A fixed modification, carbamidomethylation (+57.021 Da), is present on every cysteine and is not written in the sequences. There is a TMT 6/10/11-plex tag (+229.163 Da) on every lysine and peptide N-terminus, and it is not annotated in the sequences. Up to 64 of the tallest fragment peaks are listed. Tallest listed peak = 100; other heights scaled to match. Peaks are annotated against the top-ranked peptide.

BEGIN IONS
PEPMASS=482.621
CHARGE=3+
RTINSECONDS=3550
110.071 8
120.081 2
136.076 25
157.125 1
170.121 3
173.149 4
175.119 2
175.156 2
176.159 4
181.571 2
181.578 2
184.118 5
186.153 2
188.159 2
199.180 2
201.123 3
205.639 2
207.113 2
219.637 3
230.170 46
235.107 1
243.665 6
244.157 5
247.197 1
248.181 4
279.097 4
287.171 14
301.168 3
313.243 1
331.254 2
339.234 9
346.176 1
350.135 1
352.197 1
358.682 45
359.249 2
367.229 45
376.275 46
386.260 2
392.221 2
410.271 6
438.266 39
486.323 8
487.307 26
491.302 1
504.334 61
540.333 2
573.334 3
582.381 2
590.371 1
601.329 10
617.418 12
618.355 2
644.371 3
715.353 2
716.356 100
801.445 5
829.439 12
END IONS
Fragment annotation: [(376.28, "y1 +K"), (504.33, "y2 +Q"), (617.42, "y3 +I"), (367.23, "b1 +H"), (184.12, "b1 2+"), (438.27, "b2 +A"), (219.64, "b2 2+"), (601.33, "b3 +Y"), (301.17, "b3 2+"), (716.36, "b4 +D"), (358.68, "b4 2+"), (829.44, "b5 +L"), (359.25, "y1-NH3"), (486.32, "y2-H2O"), (487.31, "y2-NH3"), (244.16, "y2-NH3 2+"), (339.23, "a1"), (410.27, "a2"), (573.33, "a3"), (801.45, "a5"), (207.11, "int AY-CO"), (235.11, "int AY"), (279.10, "int YD"), (350.14, "int AYD"), (110.07, "immonium H"), (136.08, "immonium Y"), (230.17, "cleaved tag")]
Candidates, best first: {"HAYDLIQK": "99%"}
Mods: only the fixed ones
Elemental formula: C61[13C]8H110N14[15N]2O17
Theoretical neutral mass: 1444.8444 Da
Cleavages seen: 7 of 7
Organism: Mus musculus
Residues the ladder does not order: none

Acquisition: Derived from Mus musculus. Sample details: strain: C57BL/6J background; material: hippocampus; time: postnatal day 20; extract: total proteome (phospho-enrichment flow-through), high-pH reversed-phase fraction; tmt mix: 5 control and 5 Ndr1/2 double knockout hippocampi; fraction: high-pH fraction 4. Proteins were subjected to digestion with trypsin. MS/MS on Orbitrap Eclipse, fragmentation by HCD.